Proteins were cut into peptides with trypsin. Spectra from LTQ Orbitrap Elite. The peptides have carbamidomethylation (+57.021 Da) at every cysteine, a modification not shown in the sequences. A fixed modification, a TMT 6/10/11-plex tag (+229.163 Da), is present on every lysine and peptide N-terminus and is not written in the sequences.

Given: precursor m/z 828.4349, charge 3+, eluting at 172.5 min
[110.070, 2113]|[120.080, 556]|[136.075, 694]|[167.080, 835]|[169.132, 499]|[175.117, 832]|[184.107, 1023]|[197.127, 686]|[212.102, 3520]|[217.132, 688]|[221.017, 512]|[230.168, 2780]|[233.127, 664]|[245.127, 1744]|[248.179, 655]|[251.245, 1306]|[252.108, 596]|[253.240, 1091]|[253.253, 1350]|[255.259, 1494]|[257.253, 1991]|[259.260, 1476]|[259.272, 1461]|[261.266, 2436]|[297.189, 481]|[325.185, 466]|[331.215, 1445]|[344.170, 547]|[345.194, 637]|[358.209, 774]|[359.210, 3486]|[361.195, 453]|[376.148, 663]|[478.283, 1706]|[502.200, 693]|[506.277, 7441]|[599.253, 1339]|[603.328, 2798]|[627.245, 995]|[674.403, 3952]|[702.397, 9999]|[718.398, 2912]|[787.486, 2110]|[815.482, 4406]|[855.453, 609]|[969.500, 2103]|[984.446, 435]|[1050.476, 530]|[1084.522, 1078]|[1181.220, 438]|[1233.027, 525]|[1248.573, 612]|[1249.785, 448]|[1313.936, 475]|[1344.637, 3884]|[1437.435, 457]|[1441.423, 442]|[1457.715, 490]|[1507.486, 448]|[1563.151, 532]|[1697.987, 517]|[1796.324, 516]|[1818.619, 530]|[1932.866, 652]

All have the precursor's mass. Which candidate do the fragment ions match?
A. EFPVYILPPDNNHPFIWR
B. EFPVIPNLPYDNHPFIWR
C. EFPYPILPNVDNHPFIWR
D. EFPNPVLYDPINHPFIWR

EFPVIPNLPYDNHPFIWR, option B. Matched b and y ions by option: 9 for A, 13 for B, 9 for C and 9 for D.

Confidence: 0.99
Ion assignments:
* 702.397 = b4
* 506.277 = b2
* 815.482 = b5
* 674.403 = a4
* 1344.637 = y10
* 212.102 = internal PN
* 359.210 = b1
* 718.398 = y5
* 603.328 = b3
* 230.168 = tag ion
* 110.070 = Imm-H
* 787.486 = a5
* 969.500 = y7
* 245.127 = internal FP
* 478.283 = a2
* 331.215 = a1
* 1084.522 = y8
* 184.107 = internal PN-CO
* 627.245 = internal PYDNH
* 175.117 = y1
* 358.209 = internal PFI
* 136.075 = Imm-Y
* 217.132 = internal FP-CO
* 197.127 = internal PV
* 376.148 = internal PYD
* 855.453 = y6
* 252.108 = internal NH
* 120.080 = Imm-F
* 344.170 = y2-NH3
* 169.132 = internal PV-CO
* 1457.715 = y11
* 325.185 = internal IPN
* 361.195 = y2